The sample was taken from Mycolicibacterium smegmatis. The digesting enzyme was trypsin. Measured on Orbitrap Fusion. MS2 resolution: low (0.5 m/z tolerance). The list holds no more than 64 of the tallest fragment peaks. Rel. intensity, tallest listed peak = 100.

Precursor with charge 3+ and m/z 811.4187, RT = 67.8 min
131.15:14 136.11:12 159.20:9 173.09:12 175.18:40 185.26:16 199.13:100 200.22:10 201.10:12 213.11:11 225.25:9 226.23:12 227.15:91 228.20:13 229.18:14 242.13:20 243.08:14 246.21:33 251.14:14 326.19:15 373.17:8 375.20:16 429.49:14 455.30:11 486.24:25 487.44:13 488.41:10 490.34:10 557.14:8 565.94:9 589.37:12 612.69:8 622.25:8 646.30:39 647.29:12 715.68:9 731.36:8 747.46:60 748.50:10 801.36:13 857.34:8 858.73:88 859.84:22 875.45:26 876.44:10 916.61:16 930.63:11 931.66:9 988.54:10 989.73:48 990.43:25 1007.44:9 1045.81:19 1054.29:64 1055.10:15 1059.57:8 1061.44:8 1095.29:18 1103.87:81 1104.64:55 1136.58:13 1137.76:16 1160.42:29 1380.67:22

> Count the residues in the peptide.
Residue count: 23.

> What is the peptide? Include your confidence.
ILVEFDGRPSASTALQTGVDEAR, probability 99%

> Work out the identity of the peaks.
  175.18 y1
  199.13 a2
  227.15 b2
  229.18 y2-NH3
  246.21 y2
  326.19 b3
  375.20 y3
  455.30 b4
  490.34 y4
  589.37 y5
  646.30 y6
  647.29 y6+i
  747.46 y7
  748.50 y7+i
  857.34 y8-H2O
  858.73 y17(2+)
  875.45 y8
  876.44 y8+i
  930.63 b8
  988.54 y9
  989.73 y19(2+)
  1054.29 y20(2+)
  1059.57 y10
  1103.87 y21(2+)

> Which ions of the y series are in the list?
y1, y2, y3, y4, y5, y6, y7, y8, y9, y10, y17, y19, y20 and y21.